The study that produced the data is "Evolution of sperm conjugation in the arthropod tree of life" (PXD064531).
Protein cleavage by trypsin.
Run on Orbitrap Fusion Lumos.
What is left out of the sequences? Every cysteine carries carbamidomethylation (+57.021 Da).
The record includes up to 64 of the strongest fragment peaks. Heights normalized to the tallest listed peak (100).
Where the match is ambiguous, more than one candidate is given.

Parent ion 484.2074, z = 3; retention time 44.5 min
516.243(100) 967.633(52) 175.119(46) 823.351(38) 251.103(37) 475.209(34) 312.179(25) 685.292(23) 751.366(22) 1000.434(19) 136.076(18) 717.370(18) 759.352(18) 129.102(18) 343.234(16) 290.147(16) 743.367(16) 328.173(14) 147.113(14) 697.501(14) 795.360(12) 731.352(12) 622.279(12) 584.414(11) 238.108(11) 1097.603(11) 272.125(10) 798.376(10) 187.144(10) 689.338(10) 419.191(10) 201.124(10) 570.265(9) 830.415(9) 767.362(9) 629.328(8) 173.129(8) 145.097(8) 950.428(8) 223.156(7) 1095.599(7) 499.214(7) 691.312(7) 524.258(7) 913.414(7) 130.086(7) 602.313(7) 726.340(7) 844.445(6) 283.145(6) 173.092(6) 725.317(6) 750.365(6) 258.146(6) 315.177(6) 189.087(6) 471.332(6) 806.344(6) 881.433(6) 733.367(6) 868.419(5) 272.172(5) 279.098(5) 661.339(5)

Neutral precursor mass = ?
1449.600 Da, calculated as (m/z − 1.00728) × 3.

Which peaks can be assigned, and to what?
m/z 175.12: y1
m/z 312.18: y2
m/z 570.27: y4
m/z 685.29: y5
m/z 798.38: y6
m/z 1000.43: y8
m/z 279.10: b2
m/z 251.10: a2
m/z 136.08: imm Y

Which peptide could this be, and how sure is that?
DYTASDLDEEHR (confident, 99%)
Probable co-eluting peptide: RGNM(+15.99)FSNLPEDR, 3+, precursor 484.56. Ions: y2 290.15, b3 328.17, y3 419.19, b4 475.21, y4 516.24, b5 622.28, y5 629.33, y6 743.37, b7 823.35